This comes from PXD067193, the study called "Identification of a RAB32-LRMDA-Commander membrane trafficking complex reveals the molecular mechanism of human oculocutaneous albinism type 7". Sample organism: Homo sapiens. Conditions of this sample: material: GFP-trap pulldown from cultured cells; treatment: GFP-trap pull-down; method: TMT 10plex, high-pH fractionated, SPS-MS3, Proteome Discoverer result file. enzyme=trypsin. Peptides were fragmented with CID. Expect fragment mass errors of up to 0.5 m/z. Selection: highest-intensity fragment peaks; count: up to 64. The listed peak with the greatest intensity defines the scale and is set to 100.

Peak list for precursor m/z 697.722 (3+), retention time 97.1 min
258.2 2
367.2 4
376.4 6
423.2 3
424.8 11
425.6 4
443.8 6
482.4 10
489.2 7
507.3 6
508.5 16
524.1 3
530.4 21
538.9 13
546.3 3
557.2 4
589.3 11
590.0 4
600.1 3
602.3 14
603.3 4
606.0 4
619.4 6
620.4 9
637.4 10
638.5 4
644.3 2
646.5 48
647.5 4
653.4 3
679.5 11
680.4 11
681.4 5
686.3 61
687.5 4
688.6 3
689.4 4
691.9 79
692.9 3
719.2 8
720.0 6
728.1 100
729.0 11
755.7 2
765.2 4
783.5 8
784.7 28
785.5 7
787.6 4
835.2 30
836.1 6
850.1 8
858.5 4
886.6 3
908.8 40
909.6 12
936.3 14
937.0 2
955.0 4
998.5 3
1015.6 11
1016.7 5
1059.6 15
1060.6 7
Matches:
1. QFFTLYNTLDDK(+229.16)K(+229.16) - almost certain, 99%
PTMs: a TMT 6/10/11-plex tag on K12 and a TMT 6/10/11-plex tag on K13 | Calculated mass: 2090.1454 Da | Bonds covered: 10 of 12 | Precursor neutral mass: 2090.144 Da
Explained peaks: {"y1": 376.4, "b3": 423.2, "y3++": 424.8, "y4++": 482.4, "b8++": 508.5, "y5++": 538.9, "y6++": 589.3, "b5-H2O": 619.4, "b5-NH3": 620.4, "b5": 637.4, "b5 13C": 638.5, "y7++": 646.5, "p-H2O+++": 691.9, "y8++": 728.1, "y9++": 784.7, "y10++": 835.2, "b12++": 858.5, "y11++": 908.8, "b8": 1015.6, "b8 13C": 1016.7, "y5-NH3": 1059.6, "y5-NH3 13C": 1060.6}